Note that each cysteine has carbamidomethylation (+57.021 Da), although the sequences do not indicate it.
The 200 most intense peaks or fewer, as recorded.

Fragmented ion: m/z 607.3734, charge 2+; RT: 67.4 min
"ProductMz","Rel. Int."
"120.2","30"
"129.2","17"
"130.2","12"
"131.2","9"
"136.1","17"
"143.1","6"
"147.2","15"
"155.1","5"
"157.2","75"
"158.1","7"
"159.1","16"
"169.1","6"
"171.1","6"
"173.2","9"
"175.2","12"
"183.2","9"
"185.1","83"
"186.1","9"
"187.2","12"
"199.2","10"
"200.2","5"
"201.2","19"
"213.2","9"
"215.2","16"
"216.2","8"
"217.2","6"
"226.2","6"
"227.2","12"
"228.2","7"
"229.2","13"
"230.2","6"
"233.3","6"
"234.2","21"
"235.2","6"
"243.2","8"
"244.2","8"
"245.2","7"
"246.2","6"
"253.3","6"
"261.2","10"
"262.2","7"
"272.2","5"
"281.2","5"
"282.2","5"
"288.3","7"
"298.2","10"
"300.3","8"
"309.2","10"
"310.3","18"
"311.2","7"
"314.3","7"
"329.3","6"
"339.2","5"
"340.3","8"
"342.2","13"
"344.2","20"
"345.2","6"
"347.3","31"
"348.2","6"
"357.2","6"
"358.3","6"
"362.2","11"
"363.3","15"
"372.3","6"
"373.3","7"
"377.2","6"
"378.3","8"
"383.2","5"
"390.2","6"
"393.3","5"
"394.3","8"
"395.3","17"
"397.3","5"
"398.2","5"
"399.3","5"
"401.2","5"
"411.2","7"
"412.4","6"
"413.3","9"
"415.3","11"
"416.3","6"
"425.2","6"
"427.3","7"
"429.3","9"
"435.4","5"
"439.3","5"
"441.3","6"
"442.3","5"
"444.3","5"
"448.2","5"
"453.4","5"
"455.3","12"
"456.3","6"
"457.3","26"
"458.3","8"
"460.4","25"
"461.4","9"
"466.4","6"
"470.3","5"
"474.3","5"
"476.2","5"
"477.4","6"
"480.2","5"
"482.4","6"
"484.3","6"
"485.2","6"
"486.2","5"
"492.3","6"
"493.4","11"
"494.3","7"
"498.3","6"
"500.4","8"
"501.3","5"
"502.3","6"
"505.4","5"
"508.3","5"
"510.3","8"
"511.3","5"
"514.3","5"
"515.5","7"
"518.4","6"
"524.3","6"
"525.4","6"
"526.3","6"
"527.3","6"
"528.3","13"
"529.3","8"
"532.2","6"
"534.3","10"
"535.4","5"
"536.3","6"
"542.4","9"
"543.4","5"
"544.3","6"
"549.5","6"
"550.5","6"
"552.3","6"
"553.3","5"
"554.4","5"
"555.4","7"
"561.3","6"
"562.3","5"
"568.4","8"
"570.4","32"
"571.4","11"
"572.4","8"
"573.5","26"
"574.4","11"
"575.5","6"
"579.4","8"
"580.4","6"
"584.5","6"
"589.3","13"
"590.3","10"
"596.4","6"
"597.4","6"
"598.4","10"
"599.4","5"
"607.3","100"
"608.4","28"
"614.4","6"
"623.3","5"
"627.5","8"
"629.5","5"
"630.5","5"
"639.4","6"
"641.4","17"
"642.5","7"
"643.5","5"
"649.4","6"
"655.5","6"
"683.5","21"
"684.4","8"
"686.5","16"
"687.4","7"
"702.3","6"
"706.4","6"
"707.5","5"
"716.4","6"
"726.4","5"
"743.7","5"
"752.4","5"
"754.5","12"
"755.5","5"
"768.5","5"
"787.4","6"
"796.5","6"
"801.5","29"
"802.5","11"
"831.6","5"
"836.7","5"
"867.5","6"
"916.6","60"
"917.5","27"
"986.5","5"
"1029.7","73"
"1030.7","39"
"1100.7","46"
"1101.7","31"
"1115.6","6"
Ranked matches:
  IALDDILILSK	0.99
Chemical formula: C56H100N12O17
Monoisotopic mass: 1212.7329 Da
Precursor mass error: -0.6 ppm
Source protein: Deleted in malignant brain tumors 1 protein-like (A0A913YMY8)
Stretches of unproven order: none
Assignments:
y1 +K: 147.2
y2 +S: 234.2
y3 +L: 347.3
y4 +I: 460.4
y5 +L: 573.5
y6 +I: 686.5
y7 +D: 801.5
y8 +D: 916.6
y9 +L: 1029.7
y9++: 515.5
y10 +A: 1100.7
b2 +IA: 185.1
b3 +L: 298.2
b4 +D: 413.3
b5 +D: 528.3
b6 +I: 641.4
b7 +L: 754.5
b8 +I: 867.5
y1-H2O: 129.2
y3-H2O: 329.3
y5-H2O: 555.4
b4-H2O: 395.3
b5-H2O: 510.3
a2: 157.2
p-H2O++: 598.4
y4 iso1: 461.4
y5 iso1: 574.4
b6 iso1: 642.5
y6 iso1: 687.4
b7 iso1: 755.5
y7 iso1: 802.5
y8 iso1: 917.5
y9 iso1: 1030.7
y10 iso1: 1101.7

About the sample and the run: Derived from Exaiptasia diaphana. Experimental condition: material: host tissue fraction (symbionts removed). Cleaved with trypsin. Fragmentation was carried out by HCD, with Orbitrap Fusion Lumos as the instrument. MS2 resolution: low (0.5 m/z tolerance).